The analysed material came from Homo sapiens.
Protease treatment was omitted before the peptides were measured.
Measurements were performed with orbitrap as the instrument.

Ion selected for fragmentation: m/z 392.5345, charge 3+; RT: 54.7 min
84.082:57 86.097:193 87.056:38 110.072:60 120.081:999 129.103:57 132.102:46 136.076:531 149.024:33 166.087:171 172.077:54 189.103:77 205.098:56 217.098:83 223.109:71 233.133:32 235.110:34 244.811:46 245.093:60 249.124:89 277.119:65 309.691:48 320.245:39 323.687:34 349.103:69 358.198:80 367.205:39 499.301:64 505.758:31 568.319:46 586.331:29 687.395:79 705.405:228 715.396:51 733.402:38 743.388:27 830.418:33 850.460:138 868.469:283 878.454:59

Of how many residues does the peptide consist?
Length: 9 residues.

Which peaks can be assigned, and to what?
y1 at 166.087, b4 at 499.301, b5²⁺ at 323.687, b6 at 733.402, b6²⁺ at 367.205, b8²⁺ at 505.758, b6-H2O at 715.396, b6-H2O²⁺ at 358.198, b7-H2O at 878.454, a6 at 705.405, internal FS-H2O at 217.098, internal FS at 235.110, imm K-NH3 at 84.082, imm N at 87.056, imm F at 120.081, imm Y at 136.076

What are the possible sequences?
  RVKDFSYNF 0.99

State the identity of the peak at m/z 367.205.
m/z 367.205 is labelled b6²⁺, which refers to the first 6 residues (RVKDFS), charge 2+.

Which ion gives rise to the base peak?
mz=120.081; ion=imm F; description=the immonium ion of phenylalanine

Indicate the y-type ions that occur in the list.
y1.

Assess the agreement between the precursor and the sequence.
Calc. m/z 392.5330, error +3.9 ppm.